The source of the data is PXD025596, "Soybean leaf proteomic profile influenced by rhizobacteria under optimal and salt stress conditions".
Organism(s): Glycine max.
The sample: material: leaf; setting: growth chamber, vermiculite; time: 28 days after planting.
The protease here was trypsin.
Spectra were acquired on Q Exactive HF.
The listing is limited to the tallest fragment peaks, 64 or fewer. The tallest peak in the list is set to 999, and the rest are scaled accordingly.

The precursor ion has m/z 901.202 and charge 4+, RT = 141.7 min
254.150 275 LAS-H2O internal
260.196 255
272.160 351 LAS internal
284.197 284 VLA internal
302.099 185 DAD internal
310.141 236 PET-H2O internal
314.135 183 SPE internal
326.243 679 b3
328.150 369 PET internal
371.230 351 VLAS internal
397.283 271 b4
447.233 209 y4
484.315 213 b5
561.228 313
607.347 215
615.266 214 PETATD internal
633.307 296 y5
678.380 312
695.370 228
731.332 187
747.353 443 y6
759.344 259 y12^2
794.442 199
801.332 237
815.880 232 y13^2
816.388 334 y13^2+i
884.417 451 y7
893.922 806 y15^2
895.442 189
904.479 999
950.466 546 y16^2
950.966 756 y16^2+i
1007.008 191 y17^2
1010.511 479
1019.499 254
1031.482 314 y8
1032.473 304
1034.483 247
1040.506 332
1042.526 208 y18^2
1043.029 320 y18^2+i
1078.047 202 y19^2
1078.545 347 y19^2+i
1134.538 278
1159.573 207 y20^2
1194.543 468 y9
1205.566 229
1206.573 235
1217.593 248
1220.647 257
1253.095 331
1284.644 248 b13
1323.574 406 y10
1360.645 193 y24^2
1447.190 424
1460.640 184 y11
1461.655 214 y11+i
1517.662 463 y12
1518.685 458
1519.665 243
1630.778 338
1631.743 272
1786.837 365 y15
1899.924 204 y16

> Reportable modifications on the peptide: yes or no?
No, none to report.

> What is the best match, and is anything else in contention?
LVLASPETATDADYAAILGVIGHEYFHNWTGNR
Assignment confidence: very strong, 99%

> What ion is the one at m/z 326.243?
m/z 326.243 is identified as b3, representing the first 3 residues (LVL), charge 1+.

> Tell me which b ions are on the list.
b3, b4, b5 and b13.